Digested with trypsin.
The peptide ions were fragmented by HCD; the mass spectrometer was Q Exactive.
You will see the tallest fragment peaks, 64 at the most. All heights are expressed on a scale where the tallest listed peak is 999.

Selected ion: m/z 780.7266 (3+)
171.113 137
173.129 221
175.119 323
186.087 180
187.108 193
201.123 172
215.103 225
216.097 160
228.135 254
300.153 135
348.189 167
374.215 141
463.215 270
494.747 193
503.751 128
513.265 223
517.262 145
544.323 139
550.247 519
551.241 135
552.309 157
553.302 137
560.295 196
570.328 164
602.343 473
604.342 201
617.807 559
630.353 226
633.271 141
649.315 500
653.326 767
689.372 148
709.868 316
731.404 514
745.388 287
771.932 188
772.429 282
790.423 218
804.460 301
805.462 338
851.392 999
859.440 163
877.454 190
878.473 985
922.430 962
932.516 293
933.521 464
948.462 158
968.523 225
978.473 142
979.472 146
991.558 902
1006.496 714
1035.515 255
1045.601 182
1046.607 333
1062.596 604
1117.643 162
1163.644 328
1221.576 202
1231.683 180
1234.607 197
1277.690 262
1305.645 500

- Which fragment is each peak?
  348.189 y3+, 463.215 y4+, 550.247 y5+, 649.315 y6+, 851.392 y8+, 922.430 y9+, 1035.515 y10+, 1221.576 y12+, 602.343 b5+, 689.372 b6+, 790.423 b7+, 877.454 b8+, 1006.496 b9+, 503.751 b9++, 560.295 b10++, 1234.607 b11+, 617.807 b11++, 1305.645 b12+, 653.326 b12++, 709.868 b13++, 745.388 b14++, 859.440 b8-H2O+, 494.747 b9-H2O++, 173.129 int(IS-CO), 186.087 int(GQ), 187.108 int(VS), 201.123 int(IS)

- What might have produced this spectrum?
  1. RGQFISTSEIDALAAMVSDSNK (99%)

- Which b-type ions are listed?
  b5, b6, b7, b8, b9, b10, b11, b12, b13 and b14.